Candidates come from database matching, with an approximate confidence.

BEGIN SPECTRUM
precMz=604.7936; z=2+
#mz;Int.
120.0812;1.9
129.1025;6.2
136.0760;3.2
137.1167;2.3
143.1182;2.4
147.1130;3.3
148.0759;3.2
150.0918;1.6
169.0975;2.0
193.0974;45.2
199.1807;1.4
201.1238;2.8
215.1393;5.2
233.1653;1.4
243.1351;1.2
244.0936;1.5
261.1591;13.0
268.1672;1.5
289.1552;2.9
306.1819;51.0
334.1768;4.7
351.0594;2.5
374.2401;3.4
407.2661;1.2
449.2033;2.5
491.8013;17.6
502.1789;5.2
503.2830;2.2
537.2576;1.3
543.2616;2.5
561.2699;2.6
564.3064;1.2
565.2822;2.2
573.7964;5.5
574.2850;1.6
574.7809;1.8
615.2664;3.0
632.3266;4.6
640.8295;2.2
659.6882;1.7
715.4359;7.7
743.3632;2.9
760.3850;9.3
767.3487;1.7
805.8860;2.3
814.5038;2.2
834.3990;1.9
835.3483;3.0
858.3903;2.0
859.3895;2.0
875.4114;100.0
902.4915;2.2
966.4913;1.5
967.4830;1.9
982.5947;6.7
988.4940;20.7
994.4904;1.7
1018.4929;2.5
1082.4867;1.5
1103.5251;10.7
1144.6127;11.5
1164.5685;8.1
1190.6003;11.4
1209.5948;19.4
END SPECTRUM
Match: [Carbamidomethyl]-YIDQEELNK, probability 80%
Measured neutral mass: 1207.573 Da
Peak identities: [(129.1025, "y1-H2O"), (136.0760, "imm. Y"), (147.1130, "y1"), (193.0974, "a1"), (215.1393, "int EL-CO"), (243.1351, "int EL"), (244.0936, "int DQ"), (261.1591, "y2"), (306.1819, "a2"), (334.1768, "b2"), (374.2401, "y3"), (449.2033, "b3"), (502.1789, "int DQEE"), (503.2830, "y4"), (632.3266, "y5"), (743.3632, "y6-NH3"), (760.3850, "y6"), (835.3483, "b6"), (858.3903, "y7-NH3"), (859.3895, "y7-NH3 isotope"), (875.4114, "y7"), (988.4940, "y8")]

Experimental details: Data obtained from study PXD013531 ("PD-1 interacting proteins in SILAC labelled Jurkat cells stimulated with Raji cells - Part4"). The sample under study is from Homo sapiens. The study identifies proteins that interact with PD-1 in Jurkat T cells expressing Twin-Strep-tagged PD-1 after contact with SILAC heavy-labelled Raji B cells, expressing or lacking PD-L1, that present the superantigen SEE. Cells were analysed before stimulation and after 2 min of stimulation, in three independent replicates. The enzyme used for digestion was trypsin. These spectra were measured on Orbitrap Fusion Lumos. Fragments with a clear isotope pattern were recalculated as singly charged ions.